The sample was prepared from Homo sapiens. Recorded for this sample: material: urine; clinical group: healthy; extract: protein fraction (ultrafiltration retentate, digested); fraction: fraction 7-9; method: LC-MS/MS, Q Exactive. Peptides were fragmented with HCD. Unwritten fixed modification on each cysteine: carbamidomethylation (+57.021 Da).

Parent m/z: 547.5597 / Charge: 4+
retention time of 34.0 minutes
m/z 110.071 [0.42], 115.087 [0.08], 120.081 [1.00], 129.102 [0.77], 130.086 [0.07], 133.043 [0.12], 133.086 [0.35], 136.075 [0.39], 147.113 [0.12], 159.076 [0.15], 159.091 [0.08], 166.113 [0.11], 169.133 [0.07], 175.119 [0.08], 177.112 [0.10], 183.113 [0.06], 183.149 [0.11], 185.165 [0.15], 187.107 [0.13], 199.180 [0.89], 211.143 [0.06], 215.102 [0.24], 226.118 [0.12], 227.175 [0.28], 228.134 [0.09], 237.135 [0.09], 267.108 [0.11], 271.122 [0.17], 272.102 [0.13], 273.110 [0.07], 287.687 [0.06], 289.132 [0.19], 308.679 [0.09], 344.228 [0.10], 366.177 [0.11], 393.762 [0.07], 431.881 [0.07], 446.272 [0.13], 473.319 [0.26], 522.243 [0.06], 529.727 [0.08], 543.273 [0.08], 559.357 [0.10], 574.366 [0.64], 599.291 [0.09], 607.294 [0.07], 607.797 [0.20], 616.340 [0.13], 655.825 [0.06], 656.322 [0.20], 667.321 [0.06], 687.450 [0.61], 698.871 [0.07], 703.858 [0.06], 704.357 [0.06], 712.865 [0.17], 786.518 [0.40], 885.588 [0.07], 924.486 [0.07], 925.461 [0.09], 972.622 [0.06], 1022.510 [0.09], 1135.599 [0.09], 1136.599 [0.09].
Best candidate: LLNPQDKDGSFSVVITGLRK
Confidence: 99%
Elemental formula: C97H163N27O30
Precursor mass error: +1.7 ppm
Bonds covered: 9 of 19
Neutral mass: 2186.210 Da
Identified fragments: 120.081 is F immonium; 129.102 is y1-18; 130.086 is y1-17; 147.113 is y1; 159.076 is TG internal; 187.107 is SV internal; 199.180 is a2; 226.118 is PQ internal; 227.175 is b2; 228.134 is LN internal; 287.687 is y5(2+); 344.228 is y6(2+); 393.762 is y7(2+); 473.319 is y4; 574.366 is y5; 616.340 is y17(3+); 687.450 is y6; 786.518 is y7; 885.588 is y8; 972.622 is y9